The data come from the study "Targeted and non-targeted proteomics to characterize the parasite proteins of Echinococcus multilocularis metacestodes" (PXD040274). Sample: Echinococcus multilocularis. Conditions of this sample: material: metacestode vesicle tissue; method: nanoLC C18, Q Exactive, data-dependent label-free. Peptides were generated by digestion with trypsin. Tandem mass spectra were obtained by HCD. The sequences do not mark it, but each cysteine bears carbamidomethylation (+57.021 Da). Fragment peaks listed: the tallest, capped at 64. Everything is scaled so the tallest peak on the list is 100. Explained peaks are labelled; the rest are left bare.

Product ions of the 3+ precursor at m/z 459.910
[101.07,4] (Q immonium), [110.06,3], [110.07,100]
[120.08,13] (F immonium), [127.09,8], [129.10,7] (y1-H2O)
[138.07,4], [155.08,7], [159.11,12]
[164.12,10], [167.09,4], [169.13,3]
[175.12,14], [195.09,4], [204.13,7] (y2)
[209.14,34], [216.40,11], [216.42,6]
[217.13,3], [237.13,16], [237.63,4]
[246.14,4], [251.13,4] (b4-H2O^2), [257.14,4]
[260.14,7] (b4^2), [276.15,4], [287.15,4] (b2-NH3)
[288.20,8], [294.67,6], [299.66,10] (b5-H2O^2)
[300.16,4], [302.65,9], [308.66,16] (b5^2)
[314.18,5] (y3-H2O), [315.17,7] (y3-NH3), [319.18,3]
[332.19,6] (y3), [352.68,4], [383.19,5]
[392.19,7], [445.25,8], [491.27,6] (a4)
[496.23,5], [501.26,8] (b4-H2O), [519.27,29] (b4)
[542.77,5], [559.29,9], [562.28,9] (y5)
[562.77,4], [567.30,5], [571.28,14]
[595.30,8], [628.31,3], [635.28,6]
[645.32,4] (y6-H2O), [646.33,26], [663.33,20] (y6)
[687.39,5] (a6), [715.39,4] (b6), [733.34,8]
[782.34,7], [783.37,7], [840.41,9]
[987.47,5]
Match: FRQSPVTTEQGK
Certainty: 0.99
Runners-up: nothing close
Modifications: none | Molecular formula: C59H96N18O20 | Explained intensity: 29% | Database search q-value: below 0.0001 | Species: Echinococcus multilocularis | Residues whose order the peaks leave open: F1-S4, T8-E9, G11-K12